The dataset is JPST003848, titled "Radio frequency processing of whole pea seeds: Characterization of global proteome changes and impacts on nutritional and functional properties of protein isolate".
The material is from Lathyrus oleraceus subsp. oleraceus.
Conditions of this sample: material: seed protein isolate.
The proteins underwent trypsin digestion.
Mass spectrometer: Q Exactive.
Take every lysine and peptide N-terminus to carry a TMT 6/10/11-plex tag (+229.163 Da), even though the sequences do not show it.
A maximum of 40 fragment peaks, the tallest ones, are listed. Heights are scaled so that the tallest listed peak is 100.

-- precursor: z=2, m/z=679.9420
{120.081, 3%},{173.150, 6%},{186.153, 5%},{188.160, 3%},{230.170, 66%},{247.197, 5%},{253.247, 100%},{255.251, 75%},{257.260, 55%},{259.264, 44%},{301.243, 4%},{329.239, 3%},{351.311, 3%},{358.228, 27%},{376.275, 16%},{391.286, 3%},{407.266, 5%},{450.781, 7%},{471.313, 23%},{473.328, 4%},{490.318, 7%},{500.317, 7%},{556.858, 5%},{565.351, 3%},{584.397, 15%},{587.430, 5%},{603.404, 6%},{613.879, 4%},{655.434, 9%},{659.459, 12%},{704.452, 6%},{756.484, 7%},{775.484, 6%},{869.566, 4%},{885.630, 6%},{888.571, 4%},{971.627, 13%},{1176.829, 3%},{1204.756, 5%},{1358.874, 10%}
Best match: QLLATINK - high, 99%
Modified residues: only the fixed ones; Formula: C56[13C]8H113N13[15N]2O16; Error: -0.3 ppm; Backbone bonds with an ion: 7 of 7; Source protein: Methionine aminopeptidase 2 (KIW84_065744, A0A9D5A7U2); Position in protein: 347-354; Precursor neutral mass: 1357.869 Da; Order taken from the database: none
Ions assigned:
{120.081, 3%} unassigned,{173.150, 6%} unassigned,{186.153, 5%} unassigned,{188.160, 3%} unassigned,{230.170, 66%} cleaved tag,{247.197, 5%} unassigned,{253.247, 100%} unassigned,{255.251, 75%} unassigned,{257.260, 55%} unassigned,{259.264, 44%} unassigned,{301.243, 4%} unassigned,{329.239, 3%} unassigned,{351.311, 3%} unassigned,{358.228, 27%} b1,{376.275, 16%} y1,{391.286, 3%} unassigned,{407.266, 5%} unassigned,{450.781, 7%} unassigned,{471.313, 23%} b2,{473.328, 4%} unassigned,{490.318, 7%} y2,{500.317, 7%} unassigned,{556.858, 5%} unassigned,{565.351, 3%} unassigned,{584.397, 15%} b3,{587.430, 5%} unassigned,{603.404, 6%} y3,{613.879, 4%} unassigned,{655.434, 9%} b4,{659.459, 12%} unassigned,{704.452, 6%} y4,{756.484, 7%} b5,{775.484, 6%} y5,{869.566, 4%} b6,{885.630, 6%} unassigned,{888.571, 4%} y6,{971.627, 13%} unassigned,{1176.829, 3%} unassigned,{1204.756, 5%} unassigned,{1358.874, 10%} parent